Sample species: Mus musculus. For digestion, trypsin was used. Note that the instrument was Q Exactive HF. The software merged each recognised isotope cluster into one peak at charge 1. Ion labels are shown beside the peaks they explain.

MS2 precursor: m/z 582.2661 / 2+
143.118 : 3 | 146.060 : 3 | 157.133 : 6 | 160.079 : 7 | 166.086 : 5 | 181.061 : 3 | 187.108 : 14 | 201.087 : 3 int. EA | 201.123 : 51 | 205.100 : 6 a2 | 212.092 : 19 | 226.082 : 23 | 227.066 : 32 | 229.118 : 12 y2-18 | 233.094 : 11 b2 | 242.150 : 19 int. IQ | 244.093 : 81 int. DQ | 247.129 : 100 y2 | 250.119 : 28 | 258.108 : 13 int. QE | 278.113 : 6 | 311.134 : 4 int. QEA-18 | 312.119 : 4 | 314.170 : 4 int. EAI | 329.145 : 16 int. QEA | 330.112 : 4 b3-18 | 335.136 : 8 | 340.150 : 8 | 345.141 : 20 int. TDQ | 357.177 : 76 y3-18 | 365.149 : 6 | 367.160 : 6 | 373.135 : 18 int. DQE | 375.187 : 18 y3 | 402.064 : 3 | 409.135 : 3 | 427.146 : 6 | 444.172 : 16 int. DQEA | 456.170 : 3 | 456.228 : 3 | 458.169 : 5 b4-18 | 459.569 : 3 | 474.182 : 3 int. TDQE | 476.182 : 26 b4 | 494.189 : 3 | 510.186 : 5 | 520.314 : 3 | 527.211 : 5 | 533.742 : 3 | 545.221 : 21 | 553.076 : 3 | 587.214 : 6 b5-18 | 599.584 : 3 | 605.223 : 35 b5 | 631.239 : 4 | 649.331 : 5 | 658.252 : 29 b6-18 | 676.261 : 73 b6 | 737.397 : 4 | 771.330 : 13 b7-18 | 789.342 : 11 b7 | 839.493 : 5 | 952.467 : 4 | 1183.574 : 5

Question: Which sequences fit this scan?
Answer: MTDQEAIQDL, secure

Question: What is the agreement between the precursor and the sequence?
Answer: Since the calculated m/z is 582.2661, the error works out to 0.0 ppm.

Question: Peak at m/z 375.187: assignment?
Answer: The signal at m/z 375.187 corresponds to y3, namely the last 3 residues (QDL), charge 1+.

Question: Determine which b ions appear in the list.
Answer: b2, b4, b5, b6 and b7.